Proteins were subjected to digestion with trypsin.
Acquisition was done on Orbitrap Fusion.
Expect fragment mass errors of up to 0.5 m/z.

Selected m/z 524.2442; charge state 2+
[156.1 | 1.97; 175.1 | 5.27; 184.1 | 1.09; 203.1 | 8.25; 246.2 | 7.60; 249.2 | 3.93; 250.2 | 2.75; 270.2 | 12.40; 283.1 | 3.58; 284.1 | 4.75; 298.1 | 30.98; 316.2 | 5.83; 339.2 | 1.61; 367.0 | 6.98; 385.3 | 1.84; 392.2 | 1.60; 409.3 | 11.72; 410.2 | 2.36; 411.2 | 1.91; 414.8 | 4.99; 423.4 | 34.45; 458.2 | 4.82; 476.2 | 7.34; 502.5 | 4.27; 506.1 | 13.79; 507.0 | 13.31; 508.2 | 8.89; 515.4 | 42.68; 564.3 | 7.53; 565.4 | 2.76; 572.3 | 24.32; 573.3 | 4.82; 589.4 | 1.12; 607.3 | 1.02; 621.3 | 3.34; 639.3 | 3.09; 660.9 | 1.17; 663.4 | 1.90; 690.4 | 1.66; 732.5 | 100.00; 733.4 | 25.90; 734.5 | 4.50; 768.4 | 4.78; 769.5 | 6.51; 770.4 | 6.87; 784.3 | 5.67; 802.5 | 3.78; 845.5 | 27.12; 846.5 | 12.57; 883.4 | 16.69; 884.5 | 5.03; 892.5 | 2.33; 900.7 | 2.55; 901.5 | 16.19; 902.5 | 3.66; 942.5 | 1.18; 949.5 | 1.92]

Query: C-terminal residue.
Lysine, written K.

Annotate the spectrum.
| m/z | ion |
|---|---|
| 246.2 | y2 +VK |
| 409.3 | y3 +Y |
| 572.3 | y4 +Y |
| 732.5 | y5 +C(+57.02) |
| 845.5 | y6 +I |
| 423.4 | y6++ |
| 203.1 | b2 +DS |
| 316.2 | b3 +I |
| 476.2 | b4 +C(+57.02) |
| 639.3 | b5 +Y |
| 802.5 | b6 +Y |
| 901.5 | b7 +V |
| 298.1 | b3-H2O |
| 458.2 | b4-H2O |
| 621.3 | b5-H2O |
| 784.3 | b6-H2O |
| 883.4 | b7-H2O |
| 175.1 | a2 |
| 515.4 | p-H2O++ |
| 410.2 | y3 M+1 |
| 573.3 | y4 M+1 |
| 733.4 | y5 M+1 |
| 846.5 | y6 M+1 |
| 884.5 | b7-H2O M+1 |
| 902.5 | b7 M+1 |

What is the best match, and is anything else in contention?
{"DSIC(+57.02)YYVK": "99%"}

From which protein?
Hydroxyacylglutathione hydrolase, cytoplasmic isozyme (GLO2, Q05584), residues 124 to 131.